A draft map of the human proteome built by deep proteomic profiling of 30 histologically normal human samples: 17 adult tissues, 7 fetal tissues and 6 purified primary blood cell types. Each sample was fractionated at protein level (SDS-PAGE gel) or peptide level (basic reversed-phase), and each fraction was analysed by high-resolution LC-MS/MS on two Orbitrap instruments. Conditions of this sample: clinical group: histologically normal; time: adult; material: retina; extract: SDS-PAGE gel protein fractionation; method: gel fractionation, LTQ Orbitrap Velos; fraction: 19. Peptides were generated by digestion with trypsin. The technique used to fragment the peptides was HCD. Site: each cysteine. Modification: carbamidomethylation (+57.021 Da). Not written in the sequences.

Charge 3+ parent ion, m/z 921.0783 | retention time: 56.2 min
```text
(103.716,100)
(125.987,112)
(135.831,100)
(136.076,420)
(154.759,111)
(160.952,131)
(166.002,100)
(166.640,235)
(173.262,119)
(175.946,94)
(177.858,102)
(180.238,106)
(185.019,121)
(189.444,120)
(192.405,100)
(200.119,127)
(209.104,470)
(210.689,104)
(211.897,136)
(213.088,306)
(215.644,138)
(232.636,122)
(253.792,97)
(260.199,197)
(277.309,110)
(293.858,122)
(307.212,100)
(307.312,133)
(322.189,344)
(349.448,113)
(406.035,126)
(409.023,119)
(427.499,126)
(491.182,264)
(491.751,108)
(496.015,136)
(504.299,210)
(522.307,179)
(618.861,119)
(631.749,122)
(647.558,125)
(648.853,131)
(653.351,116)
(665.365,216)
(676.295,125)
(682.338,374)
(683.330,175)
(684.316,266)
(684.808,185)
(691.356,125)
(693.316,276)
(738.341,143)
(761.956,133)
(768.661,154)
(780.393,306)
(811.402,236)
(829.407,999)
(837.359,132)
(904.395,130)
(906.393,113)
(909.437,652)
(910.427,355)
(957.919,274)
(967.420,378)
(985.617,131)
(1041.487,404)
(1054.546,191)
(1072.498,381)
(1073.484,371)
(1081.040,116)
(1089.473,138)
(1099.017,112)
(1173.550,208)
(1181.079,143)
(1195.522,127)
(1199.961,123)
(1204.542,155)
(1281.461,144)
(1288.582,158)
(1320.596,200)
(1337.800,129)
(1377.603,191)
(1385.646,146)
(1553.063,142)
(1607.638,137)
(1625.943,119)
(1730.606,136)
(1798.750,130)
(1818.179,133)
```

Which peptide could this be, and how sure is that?
AHLSICFPDYDGPN[Deamidated]TYEDAGNYIK 95%

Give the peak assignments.
136.076 (immonium Y), 209.104 (b2), 213.088 (int. PD), 260.199 (y2), 322.189 (b3), 491.182 (int. PDYD), 504.299 (b5-18), 522.307 (b5), 665.365 (y6), 682.338 (b6), 684.316 (y12-18^2+), 684.808 (y12-17^2+), 693.316 (y12^2+), 780.393 (y7), 811.402 (b7-18), 829.407 (b7), 909.437 (y8), 957.919 (y17-18^2+), 1041.487 (b9), 1072.498 (y9), 1173.550 (y10), 1204.542 (b10), 1288.582 (y11)

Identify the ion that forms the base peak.
m/z 829.407 corresponds to b7, i.e. the first 7 residues (AHLSICF), charge 1+.

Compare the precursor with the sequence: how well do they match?
m/z (calc) = 921.0744; error = +4.2 ppm.